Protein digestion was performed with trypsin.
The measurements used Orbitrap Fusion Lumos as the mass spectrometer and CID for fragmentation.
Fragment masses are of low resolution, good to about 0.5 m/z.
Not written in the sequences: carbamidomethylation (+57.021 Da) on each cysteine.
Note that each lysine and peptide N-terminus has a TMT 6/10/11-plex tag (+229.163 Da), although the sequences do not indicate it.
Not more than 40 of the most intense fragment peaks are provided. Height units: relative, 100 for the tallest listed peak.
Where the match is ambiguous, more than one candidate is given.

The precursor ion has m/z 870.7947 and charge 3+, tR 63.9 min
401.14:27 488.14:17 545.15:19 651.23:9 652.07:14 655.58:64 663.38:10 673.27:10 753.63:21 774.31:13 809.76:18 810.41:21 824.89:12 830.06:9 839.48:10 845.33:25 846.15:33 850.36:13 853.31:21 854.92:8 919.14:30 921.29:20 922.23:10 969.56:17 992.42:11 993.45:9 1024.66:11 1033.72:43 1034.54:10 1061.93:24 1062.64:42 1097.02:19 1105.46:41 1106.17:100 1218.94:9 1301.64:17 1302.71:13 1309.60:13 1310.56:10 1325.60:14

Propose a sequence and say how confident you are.
HISSLEVANEPVLAFTQGSPER
ID confidence: 0.99

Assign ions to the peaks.
ion	m/z
y3	401.14
y4	488.14
y5	545.15
y6	673.27
y7	774.31
y8	921.29
y9	992.42
y10	1105.46
y12	1301.64
y12 2+	651.23
b10	1309.60
b10 2+	655.58
b12 2+	753.63
b13 2+	810.41
b14 2+	845.33
b15 2+	919.14
b16 2+	969.56
b17 2+	1033.72
b18 2+	1061.93
b21 2+	1218.94
b17-H2O 2+	1024.66
b19-NH3 2+ or b19-H2O 2+	1097.02
y8 13C	922.23
y9 13C	993.45
y12 13C	1302.71
b10 13C	1310.56

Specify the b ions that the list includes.
b10, b12, b13, b14, b15, b16, b17, b18 and b21.

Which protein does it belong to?
Multifunctional fusion protein (A0A8D0T385), residues 72 to 93; the same sequence is also encoded elsewhere (other genes: 4).

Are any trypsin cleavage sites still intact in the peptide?
No missed cleavages.